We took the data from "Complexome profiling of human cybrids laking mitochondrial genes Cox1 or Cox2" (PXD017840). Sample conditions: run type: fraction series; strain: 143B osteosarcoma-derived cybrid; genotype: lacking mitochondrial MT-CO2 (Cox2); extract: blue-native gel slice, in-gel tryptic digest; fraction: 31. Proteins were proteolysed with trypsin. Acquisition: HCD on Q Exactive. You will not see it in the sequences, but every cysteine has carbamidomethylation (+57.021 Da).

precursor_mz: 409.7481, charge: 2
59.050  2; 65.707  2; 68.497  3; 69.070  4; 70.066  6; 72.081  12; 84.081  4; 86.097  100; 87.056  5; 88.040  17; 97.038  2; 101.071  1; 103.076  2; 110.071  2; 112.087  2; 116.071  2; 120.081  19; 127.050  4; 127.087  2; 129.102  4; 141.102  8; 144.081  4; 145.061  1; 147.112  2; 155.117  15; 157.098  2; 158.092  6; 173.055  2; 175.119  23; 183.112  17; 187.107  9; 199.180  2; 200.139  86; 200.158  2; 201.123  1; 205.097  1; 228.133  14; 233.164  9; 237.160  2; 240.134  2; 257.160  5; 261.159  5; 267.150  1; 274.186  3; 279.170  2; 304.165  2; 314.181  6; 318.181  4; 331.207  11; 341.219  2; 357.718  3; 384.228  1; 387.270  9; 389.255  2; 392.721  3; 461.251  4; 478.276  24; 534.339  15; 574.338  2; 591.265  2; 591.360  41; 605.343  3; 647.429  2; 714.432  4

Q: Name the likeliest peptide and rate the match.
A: VQIFGVR
Confidence: 99%

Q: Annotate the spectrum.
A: 72.081: immonium V; 86.097: immonium L/I; 101.071: immonium Q; 112.087: immonium R-NH3; 120.081: immonium F; 129.102: internal GV-CO; 157.098: internal GV; 158.092: y1-NH3; 175.119: y1; 200.139: a2; 205.097: internal FG; 228.133: b2; 233.164: internal IF-CO; 257.160: y2-NH3; 261.159: internal IF; 274.186: y2; 304.165: internal FGV; 314.181: y3-NH3; 318.181: internal IFG; 331.207: y3; 341.219: b3; 461.251: y4-NH3; 478.276: y4; 574.338: y5-NH3; 591.360: y5

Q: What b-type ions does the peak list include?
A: b2 and b3.